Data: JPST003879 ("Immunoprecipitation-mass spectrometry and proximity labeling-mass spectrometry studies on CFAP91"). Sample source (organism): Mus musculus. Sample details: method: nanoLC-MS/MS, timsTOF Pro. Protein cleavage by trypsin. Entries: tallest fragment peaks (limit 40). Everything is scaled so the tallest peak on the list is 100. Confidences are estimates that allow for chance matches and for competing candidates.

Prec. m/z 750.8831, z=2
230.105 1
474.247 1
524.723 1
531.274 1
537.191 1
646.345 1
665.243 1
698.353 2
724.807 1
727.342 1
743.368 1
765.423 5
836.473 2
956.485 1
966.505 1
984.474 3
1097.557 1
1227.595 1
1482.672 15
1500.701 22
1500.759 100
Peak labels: 646.345: y5, 984.474: b8, 1097.557: b9, 956.485: a8, 1500.759: parent
What it could be:
1. RQEAELQELEQK (confidence 0.90)
Calculated monoisotopic mass: 1499.7580 Da | Backbone bonds with an ion: 3 of 11 | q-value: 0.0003 | Source protein: Testis-specific serine kinase substrate (Tsks, O54887) | Position in protein: 245-256 | Observed mass: 1499.752 Da